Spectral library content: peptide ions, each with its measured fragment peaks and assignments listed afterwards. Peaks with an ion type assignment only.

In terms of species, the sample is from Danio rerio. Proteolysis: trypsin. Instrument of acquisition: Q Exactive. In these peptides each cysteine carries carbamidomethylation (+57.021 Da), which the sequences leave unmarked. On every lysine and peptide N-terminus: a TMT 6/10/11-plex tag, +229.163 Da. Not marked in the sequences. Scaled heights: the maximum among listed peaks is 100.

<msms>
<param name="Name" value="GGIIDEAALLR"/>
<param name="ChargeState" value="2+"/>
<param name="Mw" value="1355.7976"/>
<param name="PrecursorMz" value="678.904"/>
<moz>102.06 175.12 230.17 457.30 543.36 570.38 672.40 685.41 885.48 956.52</moz>
<intensity>22 29 100 30 23 36 38 32 26 34</intensity>
<ion>"imm E" "y1+" "cleaved tag" "b3+" "y5+" "b4+" "y6+" "b5+" "b7+" "b8+"</ion>
</msms>
Probability: 99%

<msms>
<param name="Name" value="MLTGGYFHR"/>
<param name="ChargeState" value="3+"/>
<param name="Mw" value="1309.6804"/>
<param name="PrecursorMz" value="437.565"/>
<moz>110.07 120.08 136.08 158.09 175.12 230.17 285.13 295.15 312.18 333.22 361.21 442.22 459.25 474.30 632.37 689.39 736.35</moz>
<intensity>76 60 100 8 60 88 13 10 34 27 78 7 24 31 10 9 8</intensity>
<ion>"imm H" "imm F" "imm Y" "y1-NH3+" "y1+" "cleaved tag" "internal FH" "y2-NH3+" "y2+" "a1+" "b1+" "y3-NH3+" "y3+" "b2+" "b4+" "b5+" "y6+"</ion>
</msms>
Probability: 99%